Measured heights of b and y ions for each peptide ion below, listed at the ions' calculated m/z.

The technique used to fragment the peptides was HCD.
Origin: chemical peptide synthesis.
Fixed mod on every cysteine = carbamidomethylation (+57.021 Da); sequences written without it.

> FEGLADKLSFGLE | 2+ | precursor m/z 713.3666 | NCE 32
-----
148.060 73.0 = y1
261.145 32.0 = y2
277.118 93.0 = b2
318.166 14.0 = y3
334.140 100.0 = b3
447.224 9.0 = b4
465.234 11.0 = y4
552.266 20.0 = y5
633.288 9.0 = b6
665.350 12.0 = y6
793.445 15.0 = y7
874.467 11.0 = b8
908.472 20.0 = y8
961.499 18.0 = b9
979.509 63.0 = y9
1108.567 7.0 = b10
1149.615 48.0 = y11
1165.589 33.0 = b11
1278.658 6.0 = y12
-----

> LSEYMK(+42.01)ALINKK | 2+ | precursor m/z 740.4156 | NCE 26
-----
147.113 26.0 = y1
201.123 12.0 = b2
275.208 15.0 = y2
330.166 22.0 = b3
389.251 45.0 = y3
493.229 15.0 = b4
494.305 13.0 = y8 2+
502.335 34.0 = y4
575.836 58.0 = y9 2+
615.419 33.0 = y5
624.270 8.0 = b5
640.358 95.0 = y10 2+
683.874 100.0 = y11 2+
686.456 53.0 = y6
794.375 9.0 = b6
856.561 72.0 = y7
865.412 21.0 = b7
978.496 25.0 = b8
987.602 66.0 = y8
1091.581 10.0 = b9
1150.665 52.0 = y9
1279.708 17.0 = y10
1333.718 3.0 = b11
1366.740 8.0 = y11
-----

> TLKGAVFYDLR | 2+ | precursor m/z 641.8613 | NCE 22
-----
175.119 2.0 = y1
215.139 9.0 = b2
288.203 62.0 = y2
343.234 7.0 = b3
400.255 4.0 = b4
403.230 2.0 = y3
471.293 11.0 = b5
534.795 100.0 = y9 2+
566.293 6.0 = y4
570.361 11.0 = b6
591.338 6.0 = y10 2+
713.362 17.0 = y5
717.429 3.0 = b7
812.430 14.0 = y6
883.467 6.0 = y7
940.489 57.0 = y8
995.520 38.0 = b9
1068.584 14.0 = y9
-----

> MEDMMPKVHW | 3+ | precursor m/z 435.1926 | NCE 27
-----
205.097 89.0 = y1
261.090 11.0 = b2
342.156 21.0 = y2
376.117 41.0 = b3
399.210 11.0 = y6 2+
441.224 9.0 = y3
464.730 15.0 = y7 2+
507.158 7.0 = b4
522.244 39.0 = y8 2+
550.240 1.0 = b9 2+
569.319 7.0 = y4
586.765 73.0 = y9 2+
666.372 100.0 = y5
797.413 15.0 = y6
928.453 4.0 = y7
-----

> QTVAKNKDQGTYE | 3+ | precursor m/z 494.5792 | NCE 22
-----
148.060 100.0 = y1
230.114 9.0 = b2
311.124 34.0 = y2
329.182 2.0 = b3
400.219 1.0 = b4
469.193 1.0 = y4
477.712 1.0 = y8 2+
541.759 3.0 = y9 2+
586.307 10.0 = b11 2+
597.251 2.0 = y5
626.812 24.0 = y11 2+
667.839 14.0 = b12 2+
677.336 15.0 = y12 2+
954.416 1.0 = y8
-----

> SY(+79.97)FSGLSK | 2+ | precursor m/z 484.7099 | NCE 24
-----
147.113 7.0 = y1
234.145 21.0 = y2
331.069 77.0 = b2
347.229 3.0 = y3
404.250 14.0 = y4
478.137 13.0 = b3
491.282 31.0 = y5
565.169 4.0 = b4
622.191 3.0 = b5
638.351 100.0 = y6
735.275 3.0 = b6
822.307 2.0 = b7
881.380 16.0 = y7
-----

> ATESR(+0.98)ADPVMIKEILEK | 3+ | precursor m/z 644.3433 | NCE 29
-----
147.113 6.0 = y1
173.092 21.0 = b2
276.155 4.0 = y2
302.135 3.0 = b3
389.167 4.0 = b4
389.239 4.0 = y3
436.776 3.0 = y7 2+
502.296 7.0 = y8 2+
546.252 1.0 = b5
551.831 3.0 = y9 2+
600.357 100.0 = y10 2+
631.366 6.0 = y5
657.870 28.0 = y11 2+
693.389 75.0 = y12 2+
732.316 2.0 = b7
759.461 12.0 = y6
771.932 7.0 = y13 2+
815.448 27.0 = y14 2+
872.545 10.0 = y7
879.969 16.0 = y15 2+
930.493 1.0 = y16 2+
1003.586 17.0 = y8
1199.707 17.0 = y10
1314.734 4.0 = y11
1385.771 5.0 = y12
-----

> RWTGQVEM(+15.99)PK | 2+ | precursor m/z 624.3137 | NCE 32
-----
147.113 16.0 = y1
244.166 100.0 = y2
343.188 2.0 = b2
364.696 5.0 = b6 2+
391.201 14.0 = y3
429.217 5.0 = b7 2+
444.235 3.0 = b3
501.257 2.0 = b4
520.244 2.0 = y4
546.263 2.0 = y9 2+
629.315 26.0 = b5
728.384 24.0 = b6
857.426 76.0 = b7
905.440 2.0 = y8
1004.462 42.0 = b8
1091.519 4.0 = y9
-----